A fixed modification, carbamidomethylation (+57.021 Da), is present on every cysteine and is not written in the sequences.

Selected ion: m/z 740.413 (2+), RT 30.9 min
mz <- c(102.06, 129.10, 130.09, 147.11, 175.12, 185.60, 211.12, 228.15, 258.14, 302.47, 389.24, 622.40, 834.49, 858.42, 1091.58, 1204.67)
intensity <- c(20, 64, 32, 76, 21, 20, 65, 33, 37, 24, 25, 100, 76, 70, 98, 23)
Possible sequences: {"ARPVVVPN[Deamidated]GAELEK": "90%"}
Theoretical neutral mass: 1478.8093 Da; Order taken from the database: A1-R2, P3-V6, P7-N8, G9-E11
Fragment matches: 102.06 imm. E; 129.10 y_1-H2O; 130.09 y_1-NH3; 147.11 y_1; 211.12 b_2-NH3; 228.15 b_2; 258.14 y_2-H2O; 389.24 y_3; 622.40 b_6; 834.49 b_8; 858.42 y_8; 1091.58 b_11; 1204.67 b_12

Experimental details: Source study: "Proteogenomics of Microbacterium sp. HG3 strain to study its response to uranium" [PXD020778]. organism=Microbacterium sp. Conditions of this sample: strain: HG3. The proteins were cleaved with trypsin. For these measurements the instrument was Q Exactive HF.